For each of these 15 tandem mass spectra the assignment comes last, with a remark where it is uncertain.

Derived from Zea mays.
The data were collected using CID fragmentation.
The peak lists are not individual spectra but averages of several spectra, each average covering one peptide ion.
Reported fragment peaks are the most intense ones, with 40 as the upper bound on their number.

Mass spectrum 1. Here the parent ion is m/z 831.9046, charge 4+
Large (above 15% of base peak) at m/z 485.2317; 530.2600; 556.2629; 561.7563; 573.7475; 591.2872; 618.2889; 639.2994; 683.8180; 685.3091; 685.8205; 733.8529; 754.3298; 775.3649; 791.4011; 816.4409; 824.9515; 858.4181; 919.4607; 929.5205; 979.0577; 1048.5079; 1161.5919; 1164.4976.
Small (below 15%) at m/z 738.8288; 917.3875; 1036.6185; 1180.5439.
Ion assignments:
485.2317  b6
556.2629  b7
591.2872  y5
685.3091  b8
754.3298  b9-H2O
791.4011  y7
858.4181  y16-NH3 2+
917.3875  b10-H2O
919.4607  y8
1048.5079  y9
1161.5919  y10
1164.4976  b13
Top candidate: AAAEAAAESYASALSEVAVENGTLEQTVSDLEK
P(correct): 90%
Backbone bonds with an ion: 9 of 32

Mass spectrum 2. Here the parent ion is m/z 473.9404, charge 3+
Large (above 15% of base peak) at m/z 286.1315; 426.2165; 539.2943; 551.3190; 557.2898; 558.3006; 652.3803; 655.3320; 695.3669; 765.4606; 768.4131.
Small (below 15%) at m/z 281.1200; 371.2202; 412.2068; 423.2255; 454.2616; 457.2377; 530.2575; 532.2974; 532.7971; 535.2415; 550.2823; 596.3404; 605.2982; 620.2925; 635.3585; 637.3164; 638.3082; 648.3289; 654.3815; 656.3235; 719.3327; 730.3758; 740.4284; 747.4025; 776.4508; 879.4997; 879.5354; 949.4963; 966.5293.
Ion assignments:
412.2068  int. PSNI
426.2165  y3
454.2616  b4
532.2974  y9 2+
539.2943  y4
596.3404  y10 2+
635.3585  y5-NH3
637.3164  b6-H2O
638.3082  b6-NH3
652.3803  y5
655.3320  b6
740.4284  a7
765.4606  y6
768.4131  b7
879.4997  y7
949.4963  y8-NH3
966.5293  y8
Top candidate: DLKPSNILINHR
P(correct): 99%
Backbone bonds with an ion: 8 of 11

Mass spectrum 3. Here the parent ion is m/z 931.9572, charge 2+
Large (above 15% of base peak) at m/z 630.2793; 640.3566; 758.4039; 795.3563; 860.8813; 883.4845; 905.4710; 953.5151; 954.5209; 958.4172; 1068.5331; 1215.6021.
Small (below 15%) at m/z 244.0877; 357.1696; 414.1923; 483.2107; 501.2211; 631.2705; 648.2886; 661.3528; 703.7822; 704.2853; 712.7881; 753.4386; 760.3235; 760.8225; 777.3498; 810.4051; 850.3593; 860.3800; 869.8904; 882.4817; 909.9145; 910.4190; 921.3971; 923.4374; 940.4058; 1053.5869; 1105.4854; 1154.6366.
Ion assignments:
244.0877  b2
357.1696  b3
414.1923  b4
483.2107  b5-H2O
501.2211  b5
630.2793  b6-H2O
648.2886  b6
661.3528  y6
758.4039  y7
777.3498  b7-H2O
795.3563  b7
810.4051  y14 2+
905.4710  y8
923.4374  precursor-NH3 2+
940.4058  b8-H2O
958.4172  b8
1068.5331  y9
1105.4854  b9
1215.6021  y10
Top candidate: DQIGSFFYFPSTGLQR
P(correct): 99%
Backbone bonds with an ion: 9 of 15

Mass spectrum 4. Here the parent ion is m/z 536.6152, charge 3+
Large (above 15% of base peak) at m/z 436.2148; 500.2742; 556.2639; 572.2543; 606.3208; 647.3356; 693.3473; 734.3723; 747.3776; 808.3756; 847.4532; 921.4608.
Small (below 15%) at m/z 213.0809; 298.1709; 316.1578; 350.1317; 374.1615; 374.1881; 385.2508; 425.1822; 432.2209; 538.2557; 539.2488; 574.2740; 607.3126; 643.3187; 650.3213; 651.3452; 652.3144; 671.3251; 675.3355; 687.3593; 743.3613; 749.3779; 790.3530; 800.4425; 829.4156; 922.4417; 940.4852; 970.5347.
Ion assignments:
374.1615  b4
436.2148  y4
556.2639  b6-H2O
574.2740  b6
606.3208  y6
675.3355  y7-H2O
687.3593  b7
693.3473  y7
790.3530  y8-H2O
800.4425  b8
808.3756  y8
921.4608  y9
Top candidate: ASNTLSIIDSGIGMTK
P(correct): 90%
Backbone bonds with an ion: 7 of 15

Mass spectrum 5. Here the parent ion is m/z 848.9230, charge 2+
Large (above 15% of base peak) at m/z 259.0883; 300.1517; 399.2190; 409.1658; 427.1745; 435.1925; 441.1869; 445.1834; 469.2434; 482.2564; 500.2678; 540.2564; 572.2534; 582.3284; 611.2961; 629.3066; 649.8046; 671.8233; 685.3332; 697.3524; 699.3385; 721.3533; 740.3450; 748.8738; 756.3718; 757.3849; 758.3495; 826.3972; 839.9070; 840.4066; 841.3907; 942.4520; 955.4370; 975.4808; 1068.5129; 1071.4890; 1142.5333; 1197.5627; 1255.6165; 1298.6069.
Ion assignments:
259.0883  int. EE
300.1517  b3
399.2190  b4
469.2434  y4
482.2564  b5-H2O
500.2678  b5
582.3284  y5
611.2961  b6-H2O
629.3066  b6
649.8046  y11 2+
697.3524  y6
699.3385  y12 2+
740.3450  b13 2+
748.8738  y13 2+
826.3972  y7
839.9070  precursor-H2O 2+
840.4066  precursor-NH3 2+
955.4370  y8
1068.5129  y9
1197.5627  y10
1298.6069  y11
Top candidate: AEVVTELEEDLHNAK
P(correct): 99%
Backbone bonds with an ion: 11 of 14

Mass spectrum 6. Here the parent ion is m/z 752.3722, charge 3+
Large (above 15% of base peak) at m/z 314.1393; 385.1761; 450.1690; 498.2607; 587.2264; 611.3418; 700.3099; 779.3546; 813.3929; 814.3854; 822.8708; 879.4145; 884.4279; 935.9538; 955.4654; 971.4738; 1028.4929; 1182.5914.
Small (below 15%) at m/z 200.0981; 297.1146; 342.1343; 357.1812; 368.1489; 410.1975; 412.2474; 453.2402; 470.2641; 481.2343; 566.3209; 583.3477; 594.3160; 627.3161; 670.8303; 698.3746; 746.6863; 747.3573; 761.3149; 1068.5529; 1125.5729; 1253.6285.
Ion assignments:
200.0981  b2
297.1146  b3-NH3
314.1393  b3
357.1812  a4
368.1489  b4-NH3
385.1761  b4
412.2474  int. NALL
450.1690  y3
470.2641  a5
481.2343  b5-NH3
498.2607  b5
583.3477  a6
587.2264  y4
594.3160  b6-NH3
611.3418  b6
627.3161  y12 2+
670.8303  y13 2+
698.3746  b7
700.3099  y5
746.6863  precursor-NH3 3+
779.3546  y15 2+
813.3929  y6
814.3854  y6 13C
822.8708  y16 2+
879.4145  y17 2+
884.4279  y7
935.9538  y18 2+
955.4654  y8
971.4738  y19 2+
1028.4929  y20 2+
1068.5529  y9
1125.5729  y10
1182.5914  y11
1253.6285  y12
Top candidate: AQNALLSGC(+57.02)SAGGLAAILHC(+57.02)DR
P(correct): 99%
Backbone bonds with an ion: 17 of 21

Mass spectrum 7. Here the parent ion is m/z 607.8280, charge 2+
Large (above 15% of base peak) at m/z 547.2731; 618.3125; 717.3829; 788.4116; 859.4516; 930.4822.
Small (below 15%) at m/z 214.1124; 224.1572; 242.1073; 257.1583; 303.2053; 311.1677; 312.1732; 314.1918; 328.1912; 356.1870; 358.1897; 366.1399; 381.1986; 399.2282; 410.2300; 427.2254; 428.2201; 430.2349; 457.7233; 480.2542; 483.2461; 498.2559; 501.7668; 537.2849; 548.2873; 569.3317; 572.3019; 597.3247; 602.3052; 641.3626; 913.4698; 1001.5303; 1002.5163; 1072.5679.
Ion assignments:
214.1124  b3
303.2053  y2
328.1912  a5
356.1870  b5
399.2282  a6
427.2254  b6
430.2349  y8 2+
480.2542  b7-H2O
498.2559  b7
547.2731  y4
569.3317  a8
572.3019  y12 2+
597.3247  b8
618.3125  y5
717.3829  y6
788.4116  y7
859.4516  y8
913.4698  y9-NH3
930.4822  y9
1001.5303  y10
1072.5679  y11
Top candidate: AAAAAAAVAEDKR
P(correct): 99%
Backbone bonds with an ion: 10 of 12

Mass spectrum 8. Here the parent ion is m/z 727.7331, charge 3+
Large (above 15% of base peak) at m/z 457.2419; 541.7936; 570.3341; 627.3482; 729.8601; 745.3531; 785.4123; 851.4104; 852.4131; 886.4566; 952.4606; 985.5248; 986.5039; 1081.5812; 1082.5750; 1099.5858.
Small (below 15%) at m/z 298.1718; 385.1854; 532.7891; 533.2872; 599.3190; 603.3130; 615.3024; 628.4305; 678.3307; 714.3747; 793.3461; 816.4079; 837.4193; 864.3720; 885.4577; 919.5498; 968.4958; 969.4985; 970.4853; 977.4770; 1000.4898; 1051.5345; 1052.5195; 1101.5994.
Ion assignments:
298.1718  int. PVT
457.2419  y4
532.7891  y11-H2O 2+
533.2872  y11-NH3 2+
541.7936  y11 2+
570.3341  y5
627.3482  y6
785.4123  y8
885.4577  b8
886.4566  y9
968.4958  b19 2+
985.5248  y10
986.5039  b9
1081.5812  b10-H2O
1082.5750  y11
1099.5858  b10
Top candidate: AVFM(+15.99)VHLATIPVTGTGINPAR
P(correct): 99%
Backbone bonds with an ion: 10 of 20

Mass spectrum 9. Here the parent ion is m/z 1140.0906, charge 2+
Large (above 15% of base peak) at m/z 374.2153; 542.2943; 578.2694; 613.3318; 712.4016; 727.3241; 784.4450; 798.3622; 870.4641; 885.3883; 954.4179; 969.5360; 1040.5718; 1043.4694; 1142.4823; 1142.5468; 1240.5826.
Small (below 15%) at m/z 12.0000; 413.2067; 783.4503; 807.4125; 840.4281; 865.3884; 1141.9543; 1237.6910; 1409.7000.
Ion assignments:
374.2153  y4
413.2067  b6
542.2943  y6
613.3318  y7
712.4016  y8
727.3241  b10
783.4503  y9
798.3622  b11
870.4641  y10
885.3883  b12
954.4179  b13-H2O
969.5360  y11
1040.5718  y12
1043.4694  b14
1409.7000  b18
Top candidate: AAAAAGAGGEASSAPVAVSAVAPAGAAR
P(correct): 90%
Backbone bonds with an ion: 13 of 27

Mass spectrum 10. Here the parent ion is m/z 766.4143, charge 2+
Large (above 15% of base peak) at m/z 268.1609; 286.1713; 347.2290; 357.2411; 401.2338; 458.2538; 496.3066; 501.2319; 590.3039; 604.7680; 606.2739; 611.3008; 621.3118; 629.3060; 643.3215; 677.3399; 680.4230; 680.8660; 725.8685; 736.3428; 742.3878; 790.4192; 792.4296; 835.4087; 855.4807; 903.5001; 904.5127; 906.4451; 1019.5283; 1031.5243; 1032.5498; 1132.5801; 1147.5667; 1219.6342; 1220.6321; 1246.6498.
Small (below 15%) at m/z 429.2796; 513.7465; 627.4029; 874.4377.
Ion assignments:
268.1609  b3-H2O
286.1713  b3
347.2290  y3
458.2538  y4-NH3
590.3039  y5
611.3008  b6-H2O
629.3060  b6
677.3399  y6
742.3878  b7
790.4192  y7
855.4807  b8
903.5001  y8
1032.5498  y9
1147.5667  y10
1246.6498  y11
Top candidate: ATLVDELLSDQSLK
P(correct): 99%
Backbone bonds with an ion: 8 of 13

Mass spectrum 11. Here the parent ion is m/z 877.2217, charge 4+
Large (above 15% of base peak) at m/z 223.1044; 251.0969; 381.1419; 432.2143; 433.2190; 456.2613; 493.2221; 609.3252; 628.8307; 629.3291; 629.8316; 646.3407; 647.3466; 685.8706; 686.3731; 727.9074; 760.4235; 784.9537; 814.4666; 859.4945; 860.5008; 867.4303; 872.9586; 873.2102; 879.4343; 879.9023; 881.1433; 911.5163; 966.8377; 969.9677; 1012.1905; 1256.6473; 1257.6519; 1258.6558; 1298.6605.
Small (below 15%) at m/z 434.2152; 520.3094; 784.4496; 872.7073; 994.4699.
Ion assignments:
456.2613  y8 2+
520.3094  y9 2+
609.3252  b6
727.9074  y14 2+
784.4496  y15 2+
784.9537  y15 2+ 13C
814.4666  y7
872.7073  precursor-H2O 4+
872.9586  precursor-NH3 4+
873.2102  precursor-NH3 4+ 13C
911.5163  y8
969.9677  b19 2+
1012.1905  y29 3+
Top candidate: ASTVLHGAEIGATTDYTHLLVGGTTKPPTSLQIR
P(correct): 60%

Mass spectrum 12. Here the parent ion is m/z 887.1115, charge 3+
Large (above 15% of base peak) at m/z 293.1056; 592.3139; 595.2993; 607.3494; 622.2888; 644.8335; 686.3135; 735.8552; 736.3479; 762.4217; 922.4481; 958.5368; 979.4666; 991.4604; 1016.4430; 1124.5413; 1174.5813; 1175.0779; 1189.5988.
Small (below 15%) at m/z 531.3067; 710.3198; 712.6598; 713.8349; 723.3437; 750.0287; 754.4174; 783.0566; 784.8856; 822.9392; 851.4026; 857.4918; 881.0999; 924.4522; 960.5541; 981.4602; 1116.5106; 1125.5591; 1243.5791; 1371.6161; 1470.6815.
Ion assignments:
592.3139  y5
595.2993  y11 2+
622.2888  b13 2+
644.8335  y12 2+
686.3135  b14 2+
735.8552  b15 2+
736.3479  b15 2+ 13C
762.4217  y7
881.0999  precursor-H2O 3+
922.4481  y8
979.4666  y9
1016.4430  b10
1189.5988  y11
1243.5791  b13
1371.6161  b14
1470.6815  b15
Top candidate: DANFFGGHGIVGAQVPLGC(+57.02)GIAFAQR
P(correct): 90%
Backbone bonds with an ion: 8 of 25

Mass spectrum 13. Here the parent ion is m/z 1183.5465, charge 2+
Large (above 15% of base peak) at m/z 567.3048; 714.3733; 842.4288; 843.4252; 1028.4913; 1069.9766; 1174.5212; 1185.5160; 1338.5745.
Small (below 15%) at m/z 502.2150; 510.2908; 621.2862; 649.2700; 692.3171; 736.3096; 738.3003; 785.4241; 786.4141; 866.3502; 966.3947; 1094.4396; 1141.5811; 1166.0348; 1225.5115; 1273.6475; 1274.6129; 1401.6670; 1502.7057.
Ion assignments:
502.2150  b5
510.2908  y4
567.3048  y5
621.2862  a6
649.2700  b6
692.3171  y13-NH3 2+
714.3733  y6
736.3096  b7
785.4241  y7
786.4141  y7 13C
842.4288  y8
843.4252  y8 13C
966.3947  b9
1028.4913  y10
1094.4396  b10
1141.5811  y11
1174.5212  precursor-H2O 2+
1225.5115  b11
1338.5745  b12
Top candidate: DITDGFSETQMLGEGAFGTVYK
P(correct): 99%
Backbone bonds with an ion: 12 of 21

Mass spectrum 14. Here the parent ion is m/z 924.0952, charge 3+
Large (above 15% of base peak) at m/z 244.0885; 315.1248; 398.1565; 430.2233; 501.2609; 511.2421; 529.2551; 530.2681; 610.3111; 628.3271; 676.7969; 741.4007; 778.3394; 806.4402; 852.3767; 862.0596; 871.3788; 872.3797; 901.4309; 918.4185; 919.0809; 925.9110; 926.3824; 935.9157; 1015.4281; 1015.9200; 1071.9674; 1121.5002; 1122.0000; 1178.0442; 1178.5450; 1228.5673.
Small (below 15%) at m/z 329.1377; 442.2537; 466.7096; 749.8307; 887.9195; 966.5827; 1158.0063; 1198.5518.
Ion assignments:
244.0885  b3
315.1248  b4
398.1565  b5-H2O
501.2609  a6
511.2421  b6-H2O
529.2551  b6
610.3111  b7-H2O
628.3271  b7
741.4007  b8
749.8307  y12 2+
778.3394  y13 2+
806.4402  y6
862.0596  y22 3+
871.3788  y14 2+
901.4309  b9
918.4185  precursor-NH3 3+
926.3824  y15-H2O 2+
1015.4281  y16 2+
1015.9200  y16 2+ 13C
1071.9674  y17 2+
1121.5002  y18 2+
1122.0000  y18 2+ 13C
1178.0442  y19 2+
1178.5450  y19 2+ 13C
1198.5518  b11-NH3
1228.5673  y20 2+
Top candidate: DAGATLVIC(+57.02)QWGFDDEAN(+0.98)HLLMHR
P(correct): 90%
Backbone bonds with an ion: 12 of 23

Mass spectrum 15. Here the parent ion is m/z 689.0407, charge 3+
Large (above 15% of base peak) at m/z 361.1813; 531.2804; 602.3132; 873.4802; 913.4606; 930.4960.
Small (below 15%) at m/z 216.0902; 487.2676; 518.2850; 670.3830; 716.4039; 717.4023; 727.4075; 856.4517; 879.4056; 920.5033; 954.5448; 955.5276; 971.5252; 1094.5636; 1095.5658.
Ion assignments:
361.1813  y3
518.2850  b5
531.2804  y5
602.3132  y6
717.4023  y14 2+
727.4075  b7-H2O
856.4517  b9-NH3
873.4802  b9
913.4606  y9-NH3
930.4960  y9
954.5448  b10-H2O
955.5276  b10-NH3
Top candidate: ASVLFNLGAVYSQIAVAADR
P(correct): 90%
Backbone bonds with an ion: 7 of 19